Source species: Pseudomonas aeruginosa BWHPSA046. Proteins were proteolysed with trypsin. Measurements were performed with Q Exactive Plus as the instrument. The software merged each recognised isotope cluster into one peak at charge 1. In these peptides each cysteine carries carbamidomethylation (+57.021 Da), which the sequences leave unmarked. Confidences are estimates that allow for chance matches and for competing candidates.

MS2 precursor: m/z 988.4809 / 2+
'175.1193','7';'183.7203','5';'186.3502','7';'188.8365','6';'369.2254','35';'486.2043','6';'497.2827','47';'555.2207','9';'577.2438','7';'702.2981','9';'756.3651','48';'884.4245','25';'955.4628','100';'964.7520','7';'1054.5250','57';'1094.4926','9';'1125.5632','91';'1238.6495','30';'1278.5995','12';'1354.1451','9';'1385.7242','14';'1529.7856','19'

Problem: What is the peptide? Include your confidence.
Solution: ELGM[+15.9949]GSFLAVAQGSDQPPR (very high, 99%)

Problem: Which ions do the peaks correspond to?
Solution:
* 175.12 = y1
* 369.23 = y3
* 497.28 = y4
* 756.37 = y7
* 884.42 = y8
* 955.46 = y9
* 1054.53 = y10
* 1125.56 = y11
* 1238.65 = y12
* 1385.72 = y13
* 1529.79 = y15
* 486.20 = b5-18

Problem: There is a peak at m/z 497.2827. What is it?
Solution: For m/z 497.2827, the assignment is y4: the last 4 residues (QPPR), charge 1+.

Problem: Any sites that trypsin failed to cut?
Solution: No missed sites.